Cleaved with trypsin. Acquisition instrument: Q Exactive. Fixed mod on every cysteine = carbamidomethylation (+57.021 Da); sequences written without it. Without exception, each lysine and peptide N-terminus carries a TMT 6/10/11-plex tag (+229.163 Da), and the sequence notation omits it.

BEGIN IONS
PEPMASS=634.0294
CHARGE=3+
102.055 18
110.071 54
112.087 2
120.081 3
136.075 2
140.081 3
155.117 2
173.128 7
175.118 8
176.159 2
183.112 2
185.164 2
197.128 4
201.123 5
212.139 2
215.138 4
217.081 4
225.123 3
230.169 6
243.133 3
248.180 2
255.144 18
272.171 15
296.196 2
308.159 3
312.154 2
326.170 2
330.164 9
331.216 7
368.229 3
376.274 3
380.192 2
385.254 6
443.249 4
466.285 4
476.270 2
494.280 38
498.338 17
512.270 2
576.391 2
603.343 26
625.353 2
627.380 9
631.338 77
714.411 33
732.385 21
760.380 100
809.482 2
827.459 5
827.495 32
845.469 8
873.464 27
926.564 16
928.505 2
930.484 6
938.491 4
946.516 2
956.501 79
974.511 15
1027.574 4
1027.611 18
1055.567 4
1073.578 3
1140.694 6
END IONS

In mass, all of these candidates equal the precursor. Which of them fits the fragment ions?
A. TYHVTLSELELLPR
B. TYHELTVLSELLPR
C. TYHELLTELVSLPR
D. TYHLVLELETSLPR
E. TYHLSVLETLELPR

Candidate B: TYHELTVLSELLPR.

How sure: secure, 99%
Assigned peaks:
- imm E, 102.055
- imm H, 110.071
- imm R-17, 112.087
- imm Y, 136.075
- int. TV-28, 173.128
- y1, 175.118
- int. TV-18, 183.112
- int. LT-18, 197.128
- int. TV, 201.123
- int. LT, 215.138
- int. SE, 217.081
- int. EL-18, 225.123
- whole tag, 230.169
- int. EL, 243.133
- y2-17, 255.144
- y2, 272.171
- int. LSE-18, 312.154
- int. LSE, 330.164
- b1, 331.216
- y3-17, 368.229
- int. HEL, 380.192
- y3, 385.254
- int. ELTV, 443.249
- a2, 466.285
- b2-18, 476.270
- b2, 494.280
- y4, 498.338
- a3, 603.343
- y5, 627.380
- b3, 631.338
- y6, 714.411
- a4, 732.385
- b4, 760.380
- y7-18, 809.482
- y7, 827.495
- a5, 845.469
- b5, 873.464
- y8, 926.564
- a6, 946.516
- b6-18, 956.501
- b6, 974.511
- y9, 1027.611
- b7-18, 1055.567
- b7, 1073.578
- y10, 1140.694